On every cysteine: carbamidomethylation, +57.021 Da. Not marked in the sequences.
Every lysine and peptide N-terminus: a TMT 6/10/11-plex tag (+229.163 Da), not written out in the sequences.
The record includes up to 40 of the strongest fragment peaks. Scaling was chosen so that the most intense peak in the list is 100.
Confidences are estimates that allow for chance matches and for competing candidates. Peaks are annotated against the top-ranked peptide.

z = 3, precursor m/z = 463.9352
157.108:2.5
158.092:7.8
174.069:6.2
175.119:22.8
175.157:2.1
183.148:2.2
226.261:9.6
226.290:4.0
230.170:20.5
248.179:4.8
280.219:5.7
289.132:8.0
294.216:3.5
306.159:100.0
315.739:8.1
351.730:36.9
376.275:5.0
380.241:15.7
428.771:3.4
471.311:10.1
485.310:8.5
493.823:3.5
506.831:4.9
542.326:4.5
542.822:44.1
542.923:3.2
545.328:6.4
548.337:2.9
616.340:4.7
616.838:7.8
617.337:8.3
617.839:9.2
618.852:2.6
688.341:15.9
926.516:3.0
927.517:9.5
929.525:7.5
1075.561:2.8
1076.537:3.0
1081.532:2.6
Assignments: 175.12 y(1) +R, 306.16 y(2) +M, 688.34 y(6), 294.22 b(1)^2+ +K, 351.73 b(2)^2+ +D, 380.24 b(3)^2+ +G, 428.77 b(4)^2+ +P, 485.31 b(5)^2+ +L, 542.82 b(6)^2+ +D, 157.11 y(1)-H2O, 158.09 y(1)-NH3, 289.13 y(2)-NH3, 230.17 cleaved tag
Suggested sequence: KDGPLDMR [firm]
Mods: only the fixed ones
Chemical formula: C54[13C]8H106N14[15N]2O17S
Bond coverage: 7 of 7
Organism: Homo sapiens
Neutral mass: 1388.784 Da
Stretches of unproven order: none

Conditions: In terms of species, the sample is from Homo sapiens. Recorded for this sample: strain: SaOS-2; material: osteosarcoma cells; tmt mix: MST4 overexpression and empty vector control, three replicates each. The peptides result from digestion with trypsin. Fragmentation was carried out by HCD, with Orbitrap Fusion as the instrument.